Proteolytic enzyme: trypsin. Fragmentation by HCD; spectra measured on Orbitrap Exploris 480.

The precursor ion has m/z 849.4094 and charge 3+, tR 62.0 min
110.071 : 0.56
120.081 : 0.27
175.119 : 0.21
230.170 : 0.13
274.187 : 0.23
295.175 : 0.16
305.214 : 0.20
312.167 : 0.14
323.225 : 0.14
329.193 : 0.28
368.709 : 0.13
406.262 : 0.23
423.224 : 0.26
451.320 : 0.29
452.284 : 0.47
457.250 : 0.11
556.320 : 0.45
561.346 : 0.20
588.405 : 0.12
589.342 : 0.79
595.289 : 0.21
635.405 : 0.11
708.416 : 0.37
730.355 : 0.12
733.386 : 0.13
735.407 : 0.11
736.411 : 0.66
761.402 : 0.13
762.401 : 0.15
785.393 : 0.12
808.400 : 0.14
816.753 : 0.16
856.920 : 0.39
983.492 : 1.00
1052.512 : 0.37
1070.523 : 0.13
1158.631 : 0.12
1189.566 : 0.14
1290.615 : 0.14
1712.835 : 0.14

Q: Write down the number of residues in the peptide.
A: 19 residues.

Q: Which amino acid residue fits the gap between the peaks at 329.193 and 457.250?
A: The step is 128.057; glutamine (Q) has residue mass 128.059 and matches it.

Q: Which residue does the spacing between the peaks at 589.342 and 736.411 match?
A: Between the peaks lies a gap of 147.069, matching phenylalanine (F), for which the residue mass is 147.068.

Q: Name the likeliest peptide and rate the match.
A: [TMTpro]-FHFPPLDTHS[Phospho]PTNDVQPGR
ID confidence: 0.99

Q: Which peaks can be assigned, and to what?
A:
m/z 110.071: imm. H
m/z 120.081: imm. F
m/z 175.119: y1
m/z 295.175: b2^2
m/z 305.214: whole tag
m/z 312.167: y3-NH3
m/z 329.193: y3
m/z 368.709: b3^2
m/z 423.224: int(PPLD)
m/z 452.284: b1
m/z 457.250: y4
m/z 556.320: y5
m/z 561.346: a2
m/z 589.342: b2
m/z 595.289: y11-H3PO4^2
m/z 708.416: a3
m/z 733.386: b10-H3PO4^2
m/z 736.411: b3
m/z 785.393: y7
m/z 808.400: y15-H3PO4^2
m/z 816.753: parent-H3PO4^3
m/z 856.920: y16-H3PO4^2
m/z 983.492: y9
m/z 1052.512: y10-H3PO4
m/z 1158.631: b7
m/z 1189.566: y11-H3PO4
m/z 1290.615: y12-H3PO4
m/z 1712.835: y16-H3PO4